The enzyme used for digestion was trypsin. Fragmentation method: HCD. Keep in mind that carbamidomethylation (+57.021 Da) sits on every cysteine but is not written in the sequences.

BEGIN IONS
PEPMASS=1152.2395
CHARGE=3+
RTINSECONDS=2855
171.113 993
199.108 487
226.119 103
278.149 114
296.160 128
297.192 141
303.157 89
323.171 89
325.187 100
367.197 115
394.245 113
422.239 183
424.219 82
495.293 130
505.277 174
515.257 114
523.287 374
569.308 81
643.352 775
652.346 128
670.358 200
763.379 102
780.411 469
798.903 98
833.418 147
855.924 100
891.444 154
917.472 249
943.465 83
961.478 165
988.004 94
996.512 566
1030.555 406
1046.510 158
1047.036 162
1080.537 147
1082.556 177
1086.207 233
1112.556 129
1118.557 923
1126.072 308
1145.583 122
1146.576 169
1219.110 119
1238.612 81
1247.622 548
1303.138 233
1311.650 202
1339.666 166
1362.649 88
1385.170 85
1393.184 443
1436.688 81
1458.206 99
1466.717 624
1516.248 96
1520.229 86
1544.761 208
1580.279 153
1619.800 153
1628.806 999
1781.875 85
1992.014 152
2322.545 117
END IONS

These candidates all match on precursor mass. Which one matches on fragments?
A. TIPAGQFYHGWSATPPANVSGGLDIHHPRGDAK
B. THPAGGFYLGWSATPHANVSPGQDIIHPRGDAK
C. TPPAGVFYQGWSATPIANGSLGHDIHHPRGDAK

Option C.

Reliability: almost certain
Peak labels: 171.113 a(2), 199.108 b(2), 226.119 internal PAG, 278.149 b(3)-H2O, 296.160 b(3), 323.171 internal PPAG, 325.187 internal PAGV, 367.197 b(4), 422.239 internal PPAGV, 424.219 b(5), 495.293 a(6), 505.277 b(6)-H2O, 523.287 b(6), 569.308 internal PPAGVF, 643.352 y(6), 652.346 b(7)-H2O, 670.358 b(7), 763.379 y(7)-NH3, 780.411 y(7), 798.903 y(15) 2+, 833.418 b(8), 855.924 y(16) 2+, 891.444 y(17) 2+, 917.472 y(8), 943.465 b(9)-H2O, 961.478 b(9), 988.004 y(19)-NH3 2+, 996.512 y(19) 2+, 1030.555 y(9), 1047.036 y(20) 2+, 1082.556 y(21) 2+, 1086.207 y(31) 3+, 1118.557 y(32) 3+, 1126.072 y(22) 2+, 1145.583 y(10), 1219.110 y(23) 2+, 1238.612 y(24)-H2O 2+, 1247.622 y(24) 2+, 1303.138 y(25)-NH3 2+, 1311.650 y(25) 2+, 1339.666 y(12), 1362.649 b(13), 1393.184 y(26) 2+, 1458.206 y(27)-NH3 2+, 1466.717 y(27) 2+, 1516.248 y(28) 2+, 1544.761 y(29) 2+, 1580.279 y(30) 2+, 1619.800 y(31)-H2O 2+, 1628.806 y(31) 2+, 1781.875 y(17), 1992.014 y(19)